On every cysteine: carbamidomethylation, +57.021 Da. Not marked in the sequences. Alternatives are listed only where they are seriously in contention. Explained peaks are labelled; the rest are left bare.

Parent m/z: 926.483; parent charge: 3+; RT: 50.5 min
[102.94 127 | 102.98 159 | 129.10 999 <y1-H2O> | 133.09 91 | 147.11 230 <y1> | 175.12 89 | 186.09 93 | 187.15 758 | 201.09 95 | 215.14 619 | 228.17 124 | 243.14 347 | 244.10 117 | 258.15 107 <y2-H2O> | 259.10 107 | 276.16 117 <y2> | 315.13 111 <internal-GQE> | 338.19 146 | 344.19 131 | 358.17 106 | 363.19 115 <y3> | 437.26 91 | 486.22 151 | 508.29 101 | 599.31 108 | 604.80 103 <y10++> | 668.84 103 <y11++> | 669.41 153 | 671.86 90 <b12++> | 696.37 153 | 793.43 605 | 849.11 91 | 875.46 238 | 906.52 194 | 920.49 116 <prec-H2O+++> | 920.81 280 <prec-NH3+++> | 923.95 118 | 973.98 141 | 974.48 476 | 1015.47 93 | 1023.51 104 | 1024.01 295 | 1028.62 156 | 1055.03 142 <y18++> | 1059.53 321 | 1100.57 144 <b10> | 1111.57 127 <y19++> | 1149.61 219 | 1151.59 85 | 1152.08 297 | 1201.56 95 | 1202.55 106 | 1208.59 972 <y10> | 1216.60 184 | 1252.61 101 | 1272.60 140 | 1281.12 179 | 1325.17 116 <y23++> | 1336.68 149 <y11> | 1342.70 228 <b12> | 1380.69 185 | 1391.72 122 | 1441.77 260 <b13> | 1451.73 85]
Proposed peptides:
#1 KGQELLSESQLEVKPELFETESEK [strong]
Molecular formula: C121H197N29O45
Protein: Glycine--tRNA ligase beta subunit (glyS, A0AAW9K0B3)
Residues: 596-619
Organism: Carnobacterium maltaromaticum
Precursor neutral mass: 2776.427 Da

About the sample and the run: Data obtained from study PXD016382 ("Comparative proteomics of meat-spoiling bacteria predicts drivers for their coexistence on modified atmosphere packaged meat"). Experimental condition: material: bacterial cells; medium: meat simulation medium; time: exponential growth phase. Enzyme: trypsin. Mass spectrometer Q Exactive HF-X, fragmentation HCD.